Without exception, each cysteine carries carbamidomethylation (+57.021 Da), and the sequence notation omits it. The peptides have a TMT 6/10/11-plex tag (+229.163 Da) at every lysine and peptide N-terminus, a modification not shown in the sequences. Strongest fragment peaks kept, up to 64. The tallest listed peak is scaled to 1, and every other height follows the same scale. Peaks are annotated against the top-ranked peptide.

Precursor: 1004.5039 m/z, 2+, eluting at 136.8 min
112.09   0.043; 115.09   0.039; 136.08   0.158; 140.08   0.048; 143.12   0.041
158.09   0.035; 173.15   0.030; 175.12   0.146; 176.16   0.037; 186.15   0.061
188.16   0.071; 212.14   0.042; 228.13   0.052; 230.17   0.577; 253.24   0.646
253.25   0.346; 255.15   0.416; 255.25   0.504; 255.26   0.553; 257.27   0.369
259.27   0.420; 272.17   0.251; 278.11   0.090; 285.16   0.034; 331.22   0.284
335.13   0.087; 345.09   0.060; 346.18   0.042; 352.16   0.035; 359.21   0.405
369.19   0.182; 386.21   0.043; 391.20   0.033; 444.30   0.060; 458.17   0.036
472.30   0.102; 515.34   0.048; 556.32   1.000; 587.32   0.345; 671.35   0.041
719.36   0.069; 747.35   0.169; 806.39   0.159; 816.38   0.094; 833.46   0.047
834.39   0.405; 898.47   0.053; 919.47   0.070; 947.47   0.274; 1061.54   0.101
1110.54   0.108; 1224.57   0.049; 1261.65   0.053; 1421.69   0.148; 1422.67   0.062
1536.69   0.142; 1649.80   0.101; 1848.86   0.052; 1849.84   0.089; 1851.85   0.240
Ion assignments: y1 +R = 175.12, y2 +P = 272.17, y3 +N = 386.21, y5 +GI = 556.32, y6 +D = 671.35, y8 +NL = 898.47, y9 +Y = 1061.54, y11 +SI = 1261.65, y12 +C = 1421.69, y14 +ID = 1649.80, b1 +E = 359.21, b2 +I = 472.30, b3 +D = 587.32, b4 +C = 747.35, b5 +S = 834.39, b6 +I = 947.47, b7 +Y = 1110.54, b8 +N = 1224.57, y1-NH3 = 158.09, y2-NH3 = 255.15, y3-NH3 = 369.19, b5-H2O = 816.38, a1 = 331.22, a2 = 444.30, a4 = 719.36, a5 = 806.39, a6 = 919.47, internal NL = 228.13, internal YN = 278.11, internal GIN = 285.16, internal IYN = 391.20, imm. R-NH3 = 112.09, imm. Y = 136.08, whole tag = 230.17
Sequence: EIDCSIYNLDGINPR
Certainty: firm
Competing matches: none in contention
Mods: only the fixed ones; Formula: C83[13C]4H139N22[15N]O29S; Precursor error: -0.1 ppm; Explained intensity: 60%; Bonds covered: 13 of 14; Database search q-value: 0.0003; Protein match: glutamate dehydrogenase [NAD(P)(+)] (MGAL_10B037537, A0A8B6DR79); Protein's organism: Mytilus galloprovincialis; Measured neutral mass: 2006.993 Da

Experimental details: The specimen is from Mytilus galloprovincialis. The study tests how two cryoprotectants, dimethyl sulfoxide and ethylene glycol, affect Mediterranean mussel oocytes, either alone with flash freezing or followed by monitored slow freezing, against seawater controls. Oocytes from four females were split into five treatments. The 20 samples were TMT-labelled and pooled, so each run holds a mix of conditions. Recorded for this sample: material: oocytes; multiplexed conditions: seawater control, DMSO 1.5 M, ethylene glycol 1.5 M, each cryoprotectant with flash freezing or monitored slow freezing; fraction: 3. Enzyme: trypsin. The data come from LTQ Orbitrap Elite.